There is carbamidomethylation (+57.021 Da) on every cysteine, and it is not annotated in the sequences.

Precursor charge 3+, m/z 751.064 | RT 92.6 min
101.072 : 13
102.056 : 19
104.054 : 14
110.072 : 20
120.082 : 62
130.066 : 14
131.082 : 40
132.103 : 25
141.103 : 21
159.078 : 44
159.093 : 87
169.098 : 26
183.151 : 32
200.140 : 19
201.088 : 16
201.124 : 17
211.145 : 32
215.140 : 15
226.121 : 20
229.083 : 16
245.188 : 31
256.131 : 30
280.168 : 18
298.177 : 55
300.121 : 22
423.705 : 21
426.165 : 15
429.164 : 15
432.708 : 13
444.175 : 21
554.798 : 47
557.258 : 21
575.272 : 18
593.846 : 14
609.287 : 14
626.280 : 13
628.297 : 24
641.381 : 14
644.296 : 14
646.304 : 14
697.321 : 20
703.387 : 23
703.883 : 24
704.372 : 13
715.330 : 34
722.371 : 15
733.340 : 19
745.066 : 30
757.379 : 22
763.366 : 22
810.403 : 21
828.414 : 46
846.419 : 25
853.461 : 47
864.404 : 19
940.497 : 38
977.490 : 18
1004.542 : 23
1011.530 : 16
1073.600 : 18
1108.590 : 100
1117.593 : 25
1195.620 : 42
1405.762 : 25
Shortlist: {"SASSELASLPLSPASPCHLTLL": "almost certain, 98%"}
Modified residues: only the fixed ones | Share of listed intensity explained: 64% | Cleavages seen: 12 of 21 | Protein match: E3 ubiquitin-protein ligase RNF213 (RNF213, Q63HN8) | Residues: 102-123 | Organism: Homo sapiens
What each peak is: Imm-E (102.06), Imm-H (110.07), a2 (131.08), y1 (132.10), int PA-CO (141.10), b2 (159.08), int PA (169.10), int LP-CO (183.15), int SL (201.12), int LP (211.15), int LT (215.14), y2 (245.19), int SPA (256.13), int SLP-H2O (280.17), int SLP (298.18), b5-H2O (444.18), y10²⁺ (554.80), b6-H2O (557.26), b6 (575.27), int PCHLT (609.29), b7-H2O (628.30), b7 (646.30), y13²⁺ (703.39), y13²⁺ iso1 (703.88), b8-H2O (715.33), int PCHLTL (722.37), b8 (733.34), prec-H2O³⁺ (745.07), b9-H2O (828.41), b9 (846.42), y7 (853.46), y8 (940.50), y9 (1011.53), y10 (1108.59), y11 (1195.62), y13 (1405.76)

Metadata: In terms of species, the sample is from Homo sapiens. The fragmentation method was HCD.